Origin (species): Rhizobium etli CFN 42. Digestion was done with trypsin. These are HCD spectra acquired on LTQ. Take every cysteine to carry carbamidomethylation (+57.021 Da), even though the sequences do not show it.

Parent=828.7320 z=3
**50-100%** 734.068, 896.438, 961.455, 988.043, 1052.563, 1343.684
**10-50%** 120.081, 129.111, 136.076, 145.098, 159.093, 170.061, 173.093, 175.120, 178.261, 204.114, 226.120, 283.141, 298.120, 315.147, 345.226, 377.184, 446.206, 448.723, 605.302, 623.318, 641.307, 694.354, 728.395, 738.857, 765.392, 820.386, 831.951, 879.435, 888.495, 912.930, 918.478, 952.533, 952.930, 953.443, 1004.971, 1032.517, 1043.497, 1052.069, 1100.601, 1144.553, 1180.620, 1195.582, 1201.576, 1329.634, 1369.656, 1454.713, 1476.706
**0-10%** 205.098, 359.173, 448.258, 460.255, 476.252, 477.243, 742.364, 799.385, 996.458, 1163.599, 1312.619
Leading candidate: TAFGVSPGQYFQGTFPGHGAGSSAR [0.99]
Precursor mass error: +5.0 ppm | Intensity explained: 38% | Cleavages seen: 17 of 24
Peak assignments: {"175.12": "y1", "477.24": "y5", "605.30": "y7", "742.36": "y8", "799.39": "y9", "896.44": "y10", "448.72": "y10 2+", "1043.50": "y11", "1144.55": "y12", "1201.58": "y13", "1329.63": "y14", "1476.71": "y15", "738.86": "y15 2+", "820.39": "y16 2+", "912.93": "y18 2+", "961.46": "y19 2+", "1004.97": "y20 2+", "173.09": "b2", "377.18": "b4", "476.25": "b5", "1312.62": "y14-NH3", "996.46": "y20-NH3 2+", "359.17": "b4-H2O", "145.10": "a2", "448.26": "a5", "283.14": "internal-PGQ", "446.21": "internal-PGQY", "120.08": "imm(F)", "136.08": "imm(Y)"}